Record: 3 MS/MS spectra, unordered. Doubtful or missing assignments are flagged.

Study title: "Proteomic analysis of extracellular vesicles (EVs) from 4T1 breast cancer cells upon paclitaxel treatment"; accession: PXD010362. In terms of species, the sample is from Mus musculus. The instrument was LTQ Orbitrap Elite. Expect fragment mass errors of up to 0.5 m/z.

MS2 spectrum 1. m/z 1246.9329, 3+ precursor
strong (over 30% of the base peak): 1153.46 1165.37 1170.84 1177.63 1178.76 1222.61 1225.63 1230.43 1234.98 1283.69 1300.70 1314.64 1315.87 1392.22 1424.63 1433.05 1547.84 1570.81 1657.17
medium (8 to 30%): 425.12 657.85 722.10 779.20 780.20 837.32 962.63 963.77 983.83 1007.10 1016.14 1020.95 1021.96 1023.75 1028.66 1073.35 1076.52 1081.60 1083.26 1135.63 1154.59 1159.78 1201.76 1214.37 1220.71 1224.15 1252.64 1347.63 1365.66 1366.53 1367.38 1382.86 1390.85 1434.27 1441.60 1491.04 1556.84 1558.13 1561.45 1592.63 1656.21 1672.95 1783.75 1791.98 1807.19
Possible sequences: no reliable match

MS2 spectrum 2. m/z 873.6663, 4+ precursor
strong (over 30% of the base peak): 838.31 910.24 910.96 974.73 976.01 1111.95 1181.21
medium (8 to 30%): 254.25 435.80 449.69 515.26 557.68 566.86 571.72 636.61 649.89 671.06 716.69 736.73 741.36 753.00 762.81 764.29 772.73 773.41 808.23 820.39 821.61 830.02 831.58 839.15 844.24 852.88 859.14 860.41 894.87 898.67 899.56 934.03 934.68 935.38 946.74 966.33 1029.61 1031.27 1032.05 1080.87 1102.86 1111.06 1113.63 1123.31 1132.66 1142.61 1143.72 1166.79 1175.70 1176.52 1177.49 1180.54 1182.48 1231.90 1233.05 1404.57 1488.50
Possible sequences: not identified

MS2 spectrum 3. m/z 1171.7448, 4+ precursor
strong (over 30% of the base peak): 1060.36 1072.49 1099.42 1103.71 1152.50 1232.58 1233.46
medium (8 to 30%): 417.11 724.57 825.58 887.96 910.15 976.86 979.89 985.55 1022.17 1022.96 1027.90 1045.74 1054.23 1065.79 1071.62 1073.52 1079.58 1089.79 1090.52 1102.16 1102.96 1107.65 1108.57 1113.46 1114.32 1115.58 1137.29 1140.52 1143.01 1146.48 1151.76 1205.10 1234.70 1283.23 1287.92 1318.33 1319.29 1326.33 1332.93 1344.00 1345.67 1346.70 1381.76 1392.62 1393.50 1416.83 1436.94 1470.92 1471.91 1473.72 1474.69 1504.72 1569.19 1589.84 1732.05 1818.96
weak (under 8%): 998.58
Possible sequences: none found